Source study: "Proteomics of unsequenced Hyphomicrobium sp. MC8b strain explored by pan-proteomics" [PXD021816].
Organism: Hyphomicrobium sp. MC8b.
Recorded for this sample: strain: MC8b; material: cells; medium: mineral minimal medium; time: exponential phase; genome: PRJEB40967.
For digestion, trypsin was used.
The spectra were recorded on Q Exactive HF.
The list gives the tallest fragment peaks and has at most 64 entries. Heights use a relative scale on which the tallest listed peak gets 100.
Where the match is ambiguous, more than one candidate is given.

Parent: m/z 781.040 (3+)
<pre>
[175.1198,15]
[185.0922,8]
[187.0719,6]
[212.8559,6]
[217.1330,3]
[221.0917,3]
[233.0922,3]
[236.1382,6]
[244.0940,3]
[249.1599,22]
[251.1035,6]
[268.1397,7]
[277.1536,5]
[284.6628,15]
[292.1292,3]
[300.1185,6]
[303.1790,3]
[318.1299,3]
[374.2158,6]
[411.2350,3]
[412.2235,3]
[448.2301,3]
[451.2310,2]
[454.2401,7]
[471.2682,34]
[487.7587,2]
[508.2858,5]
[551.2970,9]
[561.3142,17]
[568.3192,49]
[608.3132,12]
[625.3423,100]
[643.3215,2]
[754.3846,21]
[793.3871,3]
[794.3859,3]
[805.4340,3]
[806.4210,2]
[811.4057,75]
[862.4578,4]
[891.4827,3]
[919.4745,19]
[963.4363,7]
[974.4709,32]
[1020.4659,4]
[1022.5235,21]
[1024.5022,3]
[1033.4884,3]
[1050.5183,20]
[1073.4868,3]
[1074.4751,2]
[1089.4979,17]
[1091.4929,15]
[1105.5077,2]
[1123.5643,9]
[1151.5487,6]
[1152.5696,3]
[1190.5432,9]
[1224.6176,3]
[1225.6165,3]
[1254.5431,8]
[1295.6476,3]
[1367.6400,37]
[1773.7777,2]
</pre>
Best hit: IYQRPFGGMTTDYGEGPPAQR (confidence 0.99)
PTMs: none
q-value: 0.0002
From protein: Succinate dehydrogenase flavoprotein subunit (SAMN04488557_3287, A0A1I7NSN5)
Order taken from the database: I1-Y2, Q3-R4, P5-F6
Ion assignments:
<pre>
[175.1198,15] (y1)
[185.0922,8] (none)
[187.0719,6] (int GE)
[212.8559,6] (none)
[217.1330,3] (none)
[221.0917,3] (int YG)
[233.0922,3] (none)
[236.1382,6] (y4++)
[244.0940,3] (int GEG)
[249.1599,22] (a2)
[251.1035,6] (none)
[268.1397,7] (none)
[277.1536,5] (b2)
[284.6628,15] (y5++)
[292.1292,3] (int YQ)
[300.1185,6] (int TTD-H2O)
[303.1790,3] (y2)
[318.1299,3] (int TTD)
[374.2158,6] (y3)
[411.2350,3] (none)
[412.2235,3] (none)
[448.2301,3] (int YQR)
[451.2310,2] (b8-H2O++)
[454.2401,7] (y4-NH3)
[471.2682,34] (y4)
[487.7587,2] (none)
[508.2858,5] (none)
[551.2970,9] (y5-NH3)
[561.3142,17] (b4)
[568.3192,49] (y5)
[608.3132,12] (y6-NH3)
[625.3423,100] (y6)
[643.3215,2] (none)
[754.3846,21] (y7)
[793.3871,3] (y8-H2O)
[794.3859,3] (y8-NH3)
[805.4340,3] (b6)
[806.4210,2] (none)
[811.4057,75] (y8)
[862.4578,4] (b7)
[891.4827,3] (a8)
[919.4745,19] (b8)
[963.4363,7] (none)
[974.4709,32] (y9)
[1020.4659,4] (none)
[1022.5235,21] (a9)
[1024.5022,3] (none)
[1033.4884,3] (b9-NH3)
[1050.5183,20] (b9)
[1073.4868,3] (none)
[1074.4751,2] (none)
[1089.4979,17] (y10)
[1091.4929,15] (none)
[1105.5077,2] (y20-H2O++)
[1123.5643,9] (none)
[1151.5487,6] (none)
[1152.5696,3] (none)
[1190.5432,9] (y11)
[1224.6176,3] (none)
[1225.6165,3] (none)
[1254.5431,8] (none)
[1295.6476,3] (none)
[1367.6400,37] (b12)
[1773.7777,2] (b16)
</pre>